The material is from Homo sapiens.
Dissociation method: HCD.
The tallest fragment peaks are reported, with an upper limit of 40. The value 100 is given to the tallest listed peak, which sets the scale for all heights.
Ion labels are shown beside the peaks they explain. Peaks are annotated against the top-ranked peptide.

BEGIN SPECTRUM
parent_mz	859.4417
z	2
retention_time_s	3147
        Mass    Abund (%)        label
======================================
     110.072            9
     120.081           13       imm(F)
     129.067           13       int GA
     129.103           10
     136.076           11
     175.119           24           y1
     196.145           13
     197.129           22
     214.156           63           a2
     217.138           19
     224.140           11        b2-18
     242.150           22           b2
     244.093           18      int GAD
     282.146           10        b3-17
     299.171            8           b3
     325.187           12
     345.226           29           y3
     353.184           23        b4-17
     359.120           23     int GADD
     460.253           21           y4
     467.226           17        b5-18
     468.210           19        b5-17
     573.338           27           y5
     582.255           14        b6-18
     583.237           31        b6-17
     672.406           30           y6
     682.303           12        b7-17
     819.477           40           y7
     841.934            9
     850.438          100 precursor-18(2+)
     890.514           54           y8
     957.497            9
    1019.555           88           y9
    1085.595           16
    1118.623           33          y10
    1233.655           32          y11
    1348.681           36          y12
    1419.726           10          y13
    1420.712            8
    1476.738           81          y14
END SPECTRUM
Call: QIGADDVEAFVIDAVR, 0.99
Chemical formula: C75H120N20O26
Calculated monoisotopic mass: 1716.8683 Da
Share of listed intensity explained: 87%
Cleavages seen: 13 of 15
Organism: Homo sapiens
Precursor neutral mass: 1716.869 Da